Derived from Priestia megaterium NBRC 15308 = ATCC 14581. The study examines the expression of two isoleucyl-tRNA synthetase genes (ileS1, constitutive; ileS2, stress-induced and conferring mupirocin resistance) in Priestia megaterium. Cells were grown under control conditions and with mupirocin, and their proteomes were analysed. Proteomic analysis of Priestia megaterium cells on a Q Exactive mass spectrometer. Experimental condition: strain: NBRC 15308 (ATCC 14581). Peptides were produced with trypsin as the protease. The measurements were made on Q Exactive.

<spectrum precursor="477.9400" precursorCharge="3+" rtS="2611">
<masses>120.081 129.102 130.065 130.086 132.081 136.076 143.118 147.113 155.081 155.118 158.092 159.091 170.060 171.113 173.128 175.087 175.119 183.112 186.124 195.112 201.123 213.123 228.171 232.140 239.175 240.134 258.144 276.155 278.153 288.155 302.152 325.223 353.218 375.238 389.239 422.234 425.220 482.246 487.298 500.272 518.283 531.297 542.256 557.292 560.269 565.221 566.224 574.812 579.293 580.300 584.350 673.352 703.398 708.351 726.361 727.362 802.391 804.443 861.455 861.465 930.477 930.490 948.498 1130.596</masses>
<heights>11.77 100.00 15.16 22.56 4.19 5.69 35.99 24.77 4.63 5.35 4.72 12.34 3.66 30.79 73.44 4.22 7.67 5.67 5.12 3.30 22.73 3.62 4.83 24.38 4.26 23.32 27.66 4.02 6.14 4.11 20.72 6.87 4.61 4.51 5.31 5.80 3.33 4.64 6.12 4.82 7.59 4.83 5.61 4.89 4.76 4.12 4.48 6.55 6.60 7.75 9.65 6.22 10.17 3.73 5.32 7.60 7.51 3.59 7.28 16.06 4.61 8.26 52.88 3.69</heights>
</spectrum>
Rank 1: LGLSLSGTGKELEK [toss-up] or LGISLSGTGKELEK [toss-up]
Leucine and isoleucine cannot be told apart here.
Assignments under the best match: [(129.10, "y1-H2O"), (948.50, "y9"), (143.12, "a2"), (171.11, "b2"), (258.14, "y2-H2O"), (147.11, "y1"), (130.09, "y1-NH3"), (861.47, "y8"), (703.40, "y6"), (930.49, "y9-H2O"), (518.28, "y4"), (574.81, "y11^2"), (422.23, "y8-H2O^2"), (389.24, "y3"), (531.30, "y10^2"), (500.27, "y4-H2O"), (353.22, "b4-H2O"), (288.16, "internal SLS"), (276.16, "y2"), (1130.60, "y11-H2O"), (804.44, "y7")]
Probable second peptide in the scan: VKFPGFMK/2 at m/z 477.27, with b2 228.17, y2 278.15, b3 375.24, y3 425.22, y4 482.25, y5 579.29, y6 726.36